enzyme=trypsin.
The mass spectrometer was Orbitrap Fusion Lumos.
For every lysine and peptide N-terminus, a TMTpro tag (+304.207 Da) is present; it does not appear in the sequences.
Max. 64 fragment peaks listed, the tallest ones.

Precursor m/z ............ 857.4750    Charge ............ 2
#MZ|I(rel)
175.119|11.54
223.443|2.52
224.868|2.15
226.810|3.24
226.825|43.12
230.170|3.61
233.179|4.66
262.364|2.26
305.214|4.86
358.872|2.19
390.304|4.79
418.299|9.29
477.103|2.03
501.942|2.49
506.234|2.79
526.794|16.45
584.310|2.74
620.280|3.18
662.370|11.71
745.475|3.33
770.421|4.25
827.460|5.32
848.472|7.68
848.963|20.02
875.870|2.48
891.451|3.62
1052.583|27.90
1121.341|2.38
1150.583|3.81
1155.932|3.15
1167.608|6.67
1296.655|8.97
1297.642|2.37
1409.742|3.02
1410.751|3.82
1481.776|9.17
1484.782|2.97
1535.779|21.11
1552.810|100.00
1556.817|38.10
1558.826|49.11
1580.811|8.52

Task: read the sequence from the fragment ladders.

The precursor is at m/z 857.4750, its charge is 2+, and its neutral mass is 1712.935 Da.

y-ion ladder, read starting at the C-terminus, from H2O plus a proton (19.018):
y1 175.119: +156.101 = R
y? 506.234: +331.115 = residues left unassigned
y? 620.280: +114.046 = N
y? 1052.583: +432.303 = K(+304.21)
y? 1167.608: +115.025 = D
y? 1296.655: +129.047 = E
From the final y ion to the whole peptide (MH+): 417.29 = L/I with the terminal +304.21

b series read N-terminus first; origin at a proton (1.007):
b1 418.299: +417.292 = L/I with the terminal +304.21
b3 662.370: +244.071 = a mass that would fit D + E, or M(+15.99) + P

Putting the steps together: LEDKN(331.115 Da)R. This is not a full sequence. Leu and Ile weigh the same, so both are written L.

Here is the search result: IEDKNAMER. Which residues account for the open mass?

331.115 Da is AME, whose residues add up to 331.120.
The whole peptide comes to 1712.938 Da, against 1712.935 measured.

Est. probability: 0.99
Identified fragments:
  175.119 y1
  305.214 intact tag
  390.304 a1
  418.299 b1
  506.234 y4
  526.794 y6++
  584.310 y7++
  620.280 y5
  662.370 b3
  770.421 b8++
  848.472 precursor-H2O++
  848.963 precursor-NH3++
  1052.583 y6
  1150.583 y7-NH3
  1167.608 y7
  1296.655 y8